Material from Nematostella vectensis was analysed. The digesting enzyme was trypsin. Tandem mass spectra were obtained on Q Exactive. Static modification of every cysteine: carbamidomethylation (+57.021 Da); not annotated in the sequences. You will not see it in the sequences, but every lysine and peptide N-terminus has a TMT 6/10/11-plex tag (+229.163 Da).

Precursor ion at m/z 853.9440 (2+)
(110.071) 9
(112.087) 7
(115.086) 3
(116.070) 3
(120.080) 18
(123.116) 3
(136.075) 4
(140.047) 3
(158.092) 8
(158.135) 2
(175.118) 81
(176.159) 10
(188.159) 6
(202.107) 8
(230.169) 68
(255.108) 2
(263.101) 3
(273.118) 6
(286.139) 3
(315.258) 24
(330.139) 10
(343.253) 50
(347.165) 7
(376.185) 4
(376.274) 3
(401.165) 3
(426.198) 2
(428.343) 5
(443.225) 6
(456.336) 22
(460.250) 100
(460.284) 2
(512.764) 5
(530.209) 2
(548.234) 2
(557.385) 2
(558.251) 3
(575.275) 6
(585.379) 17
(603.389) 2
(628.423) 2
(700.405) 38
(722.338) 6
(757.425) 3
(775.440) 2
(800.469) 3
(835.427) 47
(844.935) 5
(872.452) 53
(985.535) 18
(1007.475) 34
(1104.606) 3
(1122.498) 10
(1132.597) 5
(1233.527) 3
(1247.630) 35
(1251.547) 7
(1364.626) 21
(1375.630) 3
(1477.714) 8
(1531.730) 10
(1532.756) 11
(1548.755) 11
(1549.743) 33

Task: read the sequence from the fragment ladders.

The precursor has m/z 853.9440 and charge 2+, which gives a neutral mass of 1705.873 Da.

y-ion ladder, read starting at the C-terminus, from H2O plus a proton (19.018):
y1 175.118: +156.100 = R
y3 347.165: +172.047 = possibly D + G (order not shown)
y4 460.250: +113.085 = L/I
y5 575.275: +115.025 = D
y6 722.338: +147.063 = F
y7 835.427: +113.089 = L/I
y9 1007.475: +172.048 = possibly D + G (order not shown)
y10 1122.498: +115.023 = D
y11 1251.547: +129.049 = E
y12 1364.626: +113.079 = L/I
From the last y ion to the whole peptide (MH+): 342.25 = L/I with the terminal +229.16

Series: b; read from: N-terminus; start: a proton (1.007):
b1 343.253: +342.246 = L/I with the terminal +229.16
b2 456.336: +113.083 = L/I
b3 585.379: +129.043 = E
b4 700.405: +115.026 = D
b5 757.425: +57.020 = G
b6 872.452: +115.027 = D
b7 985.535: +113.083 = L/I
b8 1132.597: +147.062 = F
b9 1247.630: +115.033 = D
b? 1532.756: +285.126 = possibly E + R (order not shown)
Subtract the last b ion from the whole peptide (MH+, less water): 156.11 = R

Partial sequence: LLEDGDLFDL[gap 172.047]R. I and L are not distinguished.

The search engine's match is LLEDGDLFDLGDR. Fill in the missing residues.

172.047 Da is GD, whose residues add up to 172.048.
The whole peptide comes to 1705.873 Da, against 1705.873 measured.

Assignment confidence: 99%
What each peak is: 112.087 Imm-R-NH3, 120.080 Imm-F, 158.092 y1-NH3, 175.118 y1, 230.169 whole tag, 263.101 FD internal, 273.118 y2-NH3, 286.139 GDL internal, 315.258 a1, 330.139 y3-NH3, 343.253 b1, 347.165 y3, 376.185 DLF internal, 401.165 DGDL internal, 428.343 a2, 443.225 y4-NH3, 456.336 b2, 460.250 y4, 557.385 a3, 558.251 y5-NH3, 575.275 y5, 585.379 b3, 700.405 b4, 722.338 y6, 757.425 b5, 835.427 y7, 844.935 precursor-H2O^2+, 872.452 b6, 985.535 b7, 1007.475 y9, 1104.606 a8, 1122.498 y10, 1132.597 b8, 1233.527 y11-H2O, 1247.630 b9, 1251.547 y11, 1364.626 y12, 1532.756 b12